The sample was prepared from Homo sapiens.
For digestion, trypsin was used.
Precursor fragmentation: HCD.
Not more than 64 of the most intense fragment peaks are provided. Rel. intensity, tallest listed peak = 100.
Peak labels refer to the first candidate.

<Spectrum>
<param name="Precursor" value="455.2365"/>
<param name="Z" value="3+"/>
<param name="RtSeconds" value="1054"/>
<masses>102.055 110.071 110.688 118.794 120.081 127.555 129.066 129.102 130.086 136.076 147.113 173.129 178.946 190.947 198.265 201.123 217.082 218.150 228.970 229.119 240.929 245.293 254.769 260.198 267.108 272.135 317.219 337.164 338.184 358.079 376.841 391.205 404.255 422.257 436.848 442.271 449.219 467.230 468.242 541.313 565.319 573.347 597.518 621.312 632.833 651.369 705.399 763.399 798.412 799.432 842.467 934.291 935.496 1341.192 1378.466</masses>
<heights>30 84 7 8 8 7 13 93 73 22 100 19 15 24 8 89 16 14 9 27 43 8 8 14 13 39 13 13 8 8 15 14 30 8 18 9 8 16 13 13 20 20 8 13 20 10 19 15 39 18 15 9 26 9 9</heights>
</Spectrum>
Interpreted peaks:
ion	m/z
y1 +K	147.113
y2 +L	260.198
y3 +G	317.219
y4 +S	404.255
y5 +H	541.313
y7 +EQ	798.412
y8 2+ +H	468.242
b2 +VE	229.119
y1-H2O	129.102
y1-NH3	130.086
y6-H2O	651.369
a2	201.123
int(ES)	217.082
int(HE)	267.108
int(SLH)	338.184
int(ESLH)	467.230
imm E	102.055
imm H	110.071
Best candidate: VESLHEQHSGLK
Confidence: 99%
Modified residues: none | Molecular formula: C58H94N18O20 | Intensity explained: 55% | Cleavages seen: 8 of 11 | Residues whose order the peaks leave open: V1-E2, S3-L4, E6-Q7